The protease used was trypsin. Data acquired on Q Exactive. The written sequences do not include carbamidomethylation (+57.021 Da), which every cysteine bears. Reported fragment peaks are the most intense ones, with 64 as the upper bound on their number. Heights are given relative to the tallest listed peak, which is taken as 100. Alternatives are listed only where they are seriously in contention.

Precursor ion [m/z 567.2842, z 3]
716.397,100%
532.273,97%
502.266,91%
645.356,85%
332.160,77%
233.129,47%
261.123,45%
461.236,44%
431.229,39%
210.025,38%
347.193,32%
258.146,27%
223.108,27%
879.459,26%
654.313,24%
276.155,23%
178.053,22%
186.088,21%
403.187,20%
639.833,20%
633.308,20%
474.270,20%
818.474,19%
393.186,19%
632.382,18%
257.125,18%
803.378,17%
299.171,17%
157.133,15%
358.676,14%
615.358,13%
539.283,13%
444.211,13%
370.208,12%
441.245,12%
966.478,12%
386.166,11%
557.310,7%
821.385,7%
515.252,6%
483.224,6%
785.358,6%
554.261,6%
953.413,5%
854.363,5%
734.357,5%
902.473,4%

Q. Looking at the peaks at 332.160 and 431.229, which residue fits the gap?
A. Difference 99.069, in line with valine (V) (residue mass 99.068).

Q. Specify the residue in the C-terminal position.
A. That is lysine (K).

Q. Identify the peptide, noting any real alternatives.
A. PYAVAMTSYALANAEK - confident, 99%

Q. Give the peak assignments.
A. 276.16 (y2), 347.19 (y3), 461.24 (y4), 532.27 (y5), 645.36 (y6), 716.40 (y7), 879.46 (y8), 261.12 (b2), 332.16 (b3), 431.23 (b4), 502.27 (b5), 633.31 (b6), 734.36 (b7), 821.39 (b8), 258.15 (y2-H2O), 444.21 (y4-NH3), 803.38 (b8-H2O), 233.13 (a2), 474.27 (a5), 186.09 (int. AN), 257.13 (int. ANA), 299.17 (int. LAN), 370.21 (int. ALAN), 386.17 (int. ANAE)